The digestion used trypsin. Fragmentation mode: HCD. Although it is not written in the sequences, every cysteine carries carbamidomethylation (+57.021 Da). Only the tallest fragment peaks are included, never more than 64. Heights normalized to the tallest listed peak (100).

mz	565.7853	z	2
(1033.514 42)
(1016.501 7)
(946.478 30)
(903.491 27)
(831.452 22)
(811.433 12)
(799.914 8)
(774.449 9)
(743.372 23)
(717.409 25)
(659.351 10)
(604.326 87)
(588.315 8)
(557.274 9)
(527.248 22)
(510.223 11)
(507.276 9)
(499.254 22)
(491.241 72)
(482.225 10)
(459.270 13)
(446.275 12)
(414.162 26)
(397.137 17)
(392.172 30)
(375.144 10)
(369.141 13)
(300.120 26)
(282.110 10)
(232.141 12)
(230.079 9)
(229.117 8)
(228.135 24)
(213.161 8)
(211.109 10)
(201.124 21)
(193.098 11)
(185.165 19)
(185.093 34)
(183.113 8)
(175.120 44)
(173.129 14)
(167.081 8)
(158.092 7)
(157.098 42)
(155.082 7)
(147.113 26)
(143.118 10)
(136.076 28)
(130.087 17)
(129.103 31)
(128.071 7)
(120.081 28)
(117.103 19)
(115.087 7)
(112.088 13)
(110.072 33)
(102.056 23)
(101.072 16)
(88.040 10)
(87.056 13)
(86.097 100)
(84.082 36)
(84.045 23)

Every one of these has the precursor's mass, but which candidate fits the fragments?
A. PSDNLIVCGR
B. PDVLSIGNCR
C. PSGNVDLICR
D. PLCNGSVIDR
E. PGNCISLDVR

Option: A; peptide: PSDNLIVCGR. Matched b and y ion counts: 13 for A, 2 for B, 4 for C, 2 for D and 3 for E.

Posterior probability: 99%
Identified fragments: imm L/I 86.097; y5 604.326; y4 491.241; y1 175.120; a2 157.098; y9 1033.514; b2 185.093; y3 392.172; y8 946.478; b4 414.162; b3 300.120; y6 717.409; internal-NL 228.135; b5 527.248; a5 499.254; y7 831.452; internal-IV-28 185.165; b4-17 397.137; imm N 87.056; imm R-17 112.088; y2 232.141; b5-17 510.223; imm D 88.040; y3-17 375.144; b3-18 282.110; internal-DN 230.079; precursor-17^2 557.274; b2-18 167.081; internal-IV 213.161; y1-17 158.092